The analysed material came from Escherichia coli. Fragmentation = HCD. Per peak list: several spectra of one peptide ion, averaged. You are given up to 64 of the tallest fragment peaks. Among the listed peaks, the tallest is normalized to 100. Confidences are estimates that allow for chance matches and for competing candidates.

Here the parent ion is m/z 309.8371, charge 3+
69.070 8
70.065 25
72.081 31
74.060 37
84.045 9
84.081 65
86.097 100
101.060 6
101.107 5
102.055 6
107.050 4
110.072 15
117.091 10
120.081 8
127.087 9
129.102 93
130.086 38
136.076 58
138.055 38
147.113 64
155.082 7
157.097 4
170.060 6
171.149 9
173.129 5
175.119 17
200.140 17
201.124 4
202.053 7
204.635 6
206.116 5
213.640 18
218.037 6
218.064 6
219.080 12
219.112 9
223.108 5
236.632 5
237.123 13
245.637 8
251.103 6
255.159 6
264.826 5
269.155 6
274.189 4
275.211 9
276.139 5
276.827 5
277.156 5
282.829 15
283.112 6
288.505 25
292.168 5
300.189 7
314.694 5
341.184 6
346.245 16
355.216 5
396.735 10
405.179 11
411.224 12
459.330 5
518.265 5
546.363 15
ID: AM(ox)YSIAKK (high)
Modified residues: oxidation on M2
Chemical formula: C41H70N10O12S
Bonds covered: 6 of 7
Taxon: Escherichia coli
Order not shown by the fragments: A1-M2
Interpreted peaks: 74.06 y1++; 84.08 immonium K-NH3; 86.10 immonium L/I; 101.11 immonium K; 129.10 y1-H2O; 130.09 y1-NH3; 136.08 immonium Y; 147.11 y1; 155.08 b2-CH4SO; 219.08 b2; 275.21 y2; 288.51 precursor-CH4SO+++; 346.25 y3; 355.22 y6++; 405.18 b4-CH4SO; 459.33 y4; 518.27 b5-CH4SO; 546.36 y5